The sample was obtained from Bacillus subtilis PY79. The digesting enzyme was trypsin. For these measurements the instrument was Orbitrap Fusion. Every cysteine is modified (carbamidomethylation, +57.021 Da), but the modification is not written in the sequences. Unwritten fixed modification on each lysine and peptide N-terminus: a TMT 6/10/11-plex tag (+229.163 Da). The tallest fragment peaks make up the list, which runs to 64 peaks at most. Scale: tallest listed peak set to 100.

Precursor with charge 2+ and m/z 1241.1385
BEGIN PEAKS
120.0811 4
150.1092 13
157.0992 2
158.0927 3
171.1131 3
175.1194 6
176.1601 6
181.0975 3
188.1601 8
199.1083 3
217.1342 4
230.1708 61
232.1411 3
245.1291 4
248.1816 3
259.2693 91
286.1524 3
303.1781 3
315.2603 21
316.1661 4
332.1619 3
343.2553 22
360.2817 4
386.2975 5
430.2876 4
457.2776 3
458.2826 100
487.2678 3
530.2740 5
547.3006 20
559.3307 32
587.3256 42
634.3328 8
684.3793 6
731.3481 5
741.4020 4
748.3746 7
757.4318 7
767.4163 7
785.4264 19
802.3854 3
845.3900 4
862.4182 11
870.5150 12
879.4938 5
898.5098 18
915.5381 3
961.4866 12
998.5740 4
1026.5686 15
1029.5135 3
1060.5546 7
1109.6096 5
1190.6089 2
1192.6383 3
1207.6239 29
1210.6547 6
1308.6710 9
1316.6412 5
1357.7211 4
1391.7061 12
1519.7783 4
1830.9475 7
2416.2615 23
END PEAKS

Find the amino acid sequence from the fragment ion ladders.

Precursor m/z = 1241.1385, charge = 2+, neutral mass = 2480.262 Da.

y ladder as read from the C-terminus, with water plus a proton (19.018) as the base:
y1 175.1194: +156.1016 = R
y2 232.1411: +57.0217 = G
y3 303.1781: +71.0370 = A
y5 547.3006: +244.1225 = a gap that fits F + P, or L/I + M (order open)
y6 634.3328: +87.0322 = S
y7 748.3746: +114.0418 = N
y8 862.4182: +114.0436 = N
y9 961.4866: +99.0684 = V
y10 1060.5546: +99.0680 = V
y11 1207.6239: +147.0693 = F
y12 1308.6710: +101.0471 = T
From the last y ion to the intact peptide (MH+): 1172.60 = a stretch of undetermined residues

b series read N-terminus first; origin at a proton (1.007):
b1 343.2553: +342.2480 = L/I with the terminal +229.16
b2 458.2826: +115.0273 = D
b3 587.3256: +129.0430 = E
b4 684.3793: +97.0537 = P
b5 785.4264: +101.0471 = T
b6 898.5098: +113.0834 = L/I
b7 1026.5686: +128.0588 = Q

Across the two ladders, b 1026.5686 to the complement of y 1308.6710: 147.04 = M(+15.99)

Reading, N- to C-terminus: LDEPTLQM[Oxidation]TFVVNNS<244.1225>AGR (unresolved stretches are given as masses). L is written for L/I.

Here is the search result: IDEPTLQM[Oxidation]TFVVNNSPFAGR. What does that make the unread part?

244.1225 Da is PF, whose residues add up to 244.121.
Whole peptide: calculated 2480.257 Da, measured 2480.262.

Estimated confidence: secure, 99%
Ion assignments: F immonium = 120.08, y1-NH3+ = 158.09, internal PT-CO = 171.11, y1+ = 175.12, internal PT-H2O = 181.10, internal PT = 199.11, internal PF-CO = 217.13, whole tag = 230.17, y2+ = 232.14, internal PF = 245.13, y3-NH3+ = 286.15, y3+ = 303.18, a1+ = 315.26, internal PFA = 316.17, internal SPF = 332.16, b1+ = 343.26, a2+ = 430.29, b2+ = 458.28, y5-NH3+ = 530.27, y5+ = 547.30, a3+ = 559.33, b3+ = 587.33, y6+ = 634.33, b4+ = 684.38, y7-NH3+ = 731.35, y7+ = 748.37, a5+ = 757.43, b5-H2O+ = 767.42, b5+ = 785.43, y8-NH3+ = 845.39, y8+ = 862.42, a6+ = 870.52, b6+ = 898.51, y9+ = 961.49, a7+ = 998.57, b7+ = 1026.57, y10+ = 1060.55, b8-CH4SO+ = 1109.61, y11-NH3+ = 1190.61, y11+ = 1207.62, b9-CH4SO+ = 1210.65, y12+ = 1308.67, b10-CH4SO+ = 1357.72, y13-CH4SO+ = 1391.71, y14-CH4SO+ = 1519.78, y17-CH4SO+ = 1830.95